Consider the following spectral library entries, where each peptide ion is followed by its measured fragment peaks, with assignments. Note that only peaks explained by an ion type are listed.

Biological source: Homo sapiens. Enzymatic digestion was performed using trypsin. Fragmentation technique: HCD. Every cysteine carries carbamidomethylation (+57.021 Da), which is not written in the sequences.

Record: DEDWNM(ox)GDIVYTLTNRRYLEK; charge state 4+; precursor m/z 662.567
102.055 20 "immonium E"
129.102 19 "y_1-18"
130.086 13 "y_1-17"
136.076 41 "immonium Y"
147.113 27 "y_1"
159.092 56 "immonium W"
217.082 93 "a_2"
245.077 55 "b_2"
262.086 12 "NM(ox) internal"
274.119 30 "DW-28 internal"
302.112 16 "DW internal"
342.092 8 "b_3-18"
360.104 32 "b_3"
434.134 8 "NM(ox)GD internal"
647.369 27 "y_10^2+"
701.364 9 "y_17^3+"
720.392 11 "y_11-17^2+"
728.900 100 "y_11^2+"
778.434 72 "y_12^2+"
834.975 35 "y_13^2+"
892.491 12 "y_14^2+"
892.992 15 "y_14^2+ 13C"
921.001 56 "y_15^2+"
994.520 21 "y_16^2+"
1019.541 9 "y_17-64^2+"
1020.044 14 "y_17-64^2+ 13C"
1051.543 23 "y_17^2+"
Assignment confidence: near certain, 99%

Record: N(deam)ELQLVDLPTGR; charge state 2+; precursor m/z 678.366
101.072 13 "immonium Q"
102.056 6 "immonium E"
158.093 7 "y_1-17"
171.113 12 "PT-28 internal"
175.120 33 "y_1"
183.150 12 "LP-28 internal"
185.166 22 "LV-28 internal"
199.108 8 "PT internal"
211.144 10 "LP internal"
213.160 12 "LV internal"
214.157 7 "LQ-28 internal"
217.082 28 "a_2"
242.151 53 "LQ internal"
245.078 98 "b_2"
330.167 7 "a_3"
341.219 16 "QLV internal"
355.237 8 "LQL internal"
358.162 23 "b_3"
413.214 10 "y_4-17"
430.242 65 "y_4"
469.194 11 "b_4-17"
486.221 18 "b_4"
490.784 12 "y_9-18^2+"
543.327 100 "y_5"
599.307 15 "b_5"
658.354 68 "y_6"
757.422 72 "y_7"
870.507 79 "y_8"
981.548 13 "y_9-17"
998.563 21 "y_9"
Assignment confidence: near certain, 99%

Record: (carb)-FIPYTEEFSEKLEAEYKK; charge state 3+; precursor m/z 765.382
120.081 37 "immonium F"
129.102 50 "y_1-18"
130.086 5 "y_1-17"
136.076 17 "immonium Y"
147.113 13 "y_1"
163.086 100 "a_1"
191.081 88 "b_1"
203.102 3 "TE-28 internal"
231.097 8 "TE internal"
233.128 55 "PY-28 internal"
259.092 4 "EE internal"
261.123 29 "PY internal"
265.118 5 "YT internal"
275.207 18 "y_2"
292.165 16 "YK internal"
304.165 11 "b_2"
344.161 5 "PYT-18 internal"
360.139 11 "TEE internal"
362.171 16 "PYT internal"
438.270 18 "y_3"
491.213 10 "PYTE internal"
523.203 3 "YTEE internal"
567.312 5 "y_4"
620.255 14 "PYTEE internal"
638.350 13 "y_5"
664.325 7 "y_16^3+"
686.361 5 "y_11^2+"
750.881 7 "y_12^2+"
767.324 6 "PYTEEF internal"
767.392 14 "y_6"
815.403 7 "y_13^2+"
856.921 4 "y_14-18^2+"
865.926 29 "y_14^2+"
880.476 17 "y_7"
938.454 4 "y_15-18^2+"
938.953 5 "y_15-17^2+"
947.457 18 "y_15^2+"
986.978 8 "y_16-18^2+"
995.984 39 "y_16^2+"
1008.571 11 "y_8"
1137.614 6 "y_9"
1224.652 17 "y_10"
1371.714 14 "y_11"
1500.756 9 "y_12"
1629.798 6 "y_13"
1730.846 8 "y_14"
Assignment confidence: near certain, 99%

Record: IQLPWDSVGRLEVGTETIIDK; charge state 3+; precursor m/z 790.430
129.102 2 "y_1-18"
147.113 3 "y_1"
214.155 4 "a_2"
225.123 7 "b_2-17"
242.150 72 "b_2"
256.144 1 "PW-28 internal"
262.139 4 "y_2"
284.141 1 "PW internal"
355.234 17 "b_3"
375.224 4 "y_3"
399.167 1 "PWD internal"
589.357 2 "y_5"
672.353 15 "y_18^3+"
710.048 8 "y_19^3+"
710.381 15 "y_19^3+ 13C"
808.946 4 "y_15^2+"
866.458 5 "y_16^2+"
876.469 3 "y_8"
959.499 7 "y_17^2+"
999.022 2 "y_18-18^2+"
1008.025 100 "y_18^2+"
1056.057 3 "y_19-17^2+"
1064.567 32 "y_19^2+"
1120.082 2 "y_20-17^2+"
1120.580 4 "y_20-17^2+ 13C"
1128.592 3 "y_20^2+"
Assignment confidence: near certain, 99%

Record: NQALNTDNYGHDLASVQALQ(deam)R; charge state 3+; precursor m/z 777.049
200.139 6 "LN-28 internal"
226.082 39 "b_2-17"
228.134 6 "LN internal"
243.109 79 "b_2"
297.120 17 "b_3-17"
304.163 6 "y_2"
314.146 58 "b_3"
417.246 9 "y_3"
488.280 13 "y_4"
616.342 28 "y_5"
619.828 7 "y_11^2+"
715.416 13 "y_6"
771.034 4 "prec-18^3+"
771.370 6 "prec-17^3+"
786.892 13 "y_14^2+"
802.441 43 "y_7"
844.408 20 "y_15^2+"
873.480 44 "y_8"
894.926 35 "y_16^2+"
942.941 13 "y_17-18^2+"
943.438 31 "y_17-17^2+"
951.949 75 "y_17^2+"
986.572 28 "y_9"
999.477 9 "y_18-18^2+"
999.984 16 "y_18-17^2+"
1008.491 80 "y_18^2+"
1034.999 7 "y_19-18^2+"
1035.492 26 "y_19-17^2+"
1044.010 100 "y_19^2+"
1099.519 6 "y_20-17^2+"
1101.605 37 "y_10"
1238.640 18 "y_11"
1295.673 34 "y_12"
1458.740 10 "y_13"
Assignment confidence: near certain, 99%